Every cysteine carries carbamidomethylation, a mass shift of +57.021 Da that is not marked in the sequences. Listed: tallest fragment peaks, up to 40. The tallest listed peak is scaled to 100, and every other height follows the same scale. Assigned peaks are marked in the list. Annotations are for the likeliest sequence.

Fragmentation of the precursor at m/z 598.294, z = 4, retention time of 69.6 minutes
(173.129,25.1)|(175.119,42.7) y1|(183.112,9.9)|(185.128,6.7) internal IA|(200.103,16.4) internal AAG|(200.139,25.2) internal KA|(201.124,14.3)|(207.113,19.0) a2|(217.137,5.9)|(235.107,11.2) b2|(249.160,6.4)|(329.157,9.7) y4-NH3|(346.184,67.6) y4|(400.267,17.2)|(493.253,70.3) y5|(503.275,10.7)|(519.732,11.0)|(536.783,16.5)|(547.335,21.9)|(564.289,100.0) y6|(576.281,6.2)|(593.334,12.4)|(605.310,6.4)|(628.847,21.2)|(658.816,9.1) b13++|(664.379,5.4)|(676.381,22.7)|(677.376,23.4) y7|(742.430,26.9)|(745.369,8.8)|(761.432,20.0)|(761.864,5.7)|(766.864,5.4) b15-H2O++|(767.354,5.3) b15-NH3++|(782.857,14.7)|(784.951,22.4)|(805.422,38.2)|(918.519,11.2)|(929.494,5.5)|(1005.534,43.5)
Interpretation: FSPGREEDKAAGAFSYIAFGGGR, probability 90%
Chemical formula: C107H156N30O33
Share of listed intensity explained: 50%
Cleavages seen: 7 of 22
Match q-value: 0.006
From protein: Sterol 14-demethylase (CYP51G1, Q9SAA9)
Residues: 408-430
Taxon: Arabidopsis thaliana
Observed mass: 2389.147 Da
Residues the ladder does not order: F1-S2, P3-A13, F14-Y16

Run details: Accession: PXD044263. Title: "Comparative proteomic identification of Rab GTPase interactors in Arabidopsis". The sample originates from Arabidopsis thaliana. Proteolysis: trypsin. Run on Q Exactive.